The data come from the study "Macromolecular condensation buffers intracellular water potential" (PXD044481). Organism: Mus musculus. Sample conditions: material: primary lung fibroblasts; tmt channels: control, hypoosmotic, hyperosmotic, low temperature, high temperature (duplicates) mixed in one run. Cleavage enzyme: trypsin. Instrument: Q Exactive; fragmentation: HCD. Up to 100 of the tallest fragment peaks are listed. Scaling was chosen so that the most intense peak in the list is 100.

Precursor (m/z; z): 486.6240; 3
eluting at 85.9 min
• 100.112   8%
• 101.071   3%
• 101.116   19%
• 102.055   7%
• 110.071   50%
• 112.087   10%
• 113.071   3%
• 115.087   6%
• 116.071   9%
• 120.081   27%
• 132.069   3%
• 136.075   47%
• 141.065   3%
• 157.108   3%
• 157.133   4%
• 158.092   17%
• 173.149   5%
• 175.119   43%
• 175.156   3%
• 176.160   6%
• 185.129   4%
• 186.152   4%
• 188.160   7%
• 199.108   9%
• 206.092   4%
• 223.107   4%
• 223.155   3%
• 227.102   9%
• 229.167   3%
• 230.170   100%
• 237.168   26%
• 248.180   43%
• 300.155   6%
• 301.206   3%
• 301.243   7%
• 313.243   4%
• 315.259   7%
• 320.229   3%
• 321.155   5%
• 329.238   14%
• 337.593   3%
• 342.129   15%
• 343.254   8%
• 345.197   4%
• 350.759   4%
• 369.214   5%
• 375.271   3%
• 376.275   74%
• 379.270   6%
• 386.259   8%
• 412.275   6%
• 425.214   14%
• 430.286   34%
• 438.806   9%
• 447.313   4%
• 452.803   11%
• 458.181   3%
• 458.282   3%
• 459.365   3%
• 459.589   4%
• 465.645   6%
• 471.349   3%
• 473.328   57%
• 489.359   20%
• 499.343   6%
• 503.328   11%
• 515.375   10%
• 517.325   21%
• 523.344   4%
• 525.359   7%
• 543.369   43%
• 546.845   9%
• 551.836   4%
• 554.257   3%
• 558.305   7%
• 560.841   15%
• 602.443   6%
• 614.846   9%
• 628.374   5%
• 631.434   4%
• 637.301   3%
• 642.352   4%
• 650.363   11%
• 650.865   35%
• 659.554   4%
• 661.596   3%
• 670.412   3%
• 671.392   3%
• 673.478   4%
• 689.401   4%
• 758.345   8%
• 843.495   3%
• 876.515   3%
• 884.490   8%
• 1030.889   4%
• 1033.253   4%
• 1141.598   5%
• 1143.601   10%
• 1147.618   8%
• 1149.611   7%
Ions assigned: 102.055 (Imm-E); 112.087 (Imm-R-NH3); 120.081 (Imm-F); 136.075 (Imm-Y); 157.108 (y1-H2O); 158.092 (y1-NH3); 175.119 (y1); 230.170 (intact tag); 315.259 (a1); 321.155 (y2-NH3); 343.254 (b1); 350.759 (b2^2); 379.270 (b3^2); 425.214 (y3); 452.803 (b4^2); 517.325 (b5^2); 551.836 (b6-H2O^2); 554.257 (y4); 558.305 (y7^2); 560.841 (b6^2); 758.345 (y6)
Top hit: (tmt)-LK(tmt)GFESYR (98%)
PTMs: a TMT 6/10/11-plex tag on the N-terminus and a TMT 6/10/11-plex tag on K2
Formula: C62[13C]8H110N14[15N]2O17
Monoisotopic mass: 1456.8444 Da
Mass error: +4.0 ppm
Backbone bonds with an ion: 7 of 7
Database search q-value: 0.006
Protein match: Signal-induced proliferation-associated protein 1 (Sipa1, P46062)
Location: 368-375
Precursor neutral mass: 1456.850 Da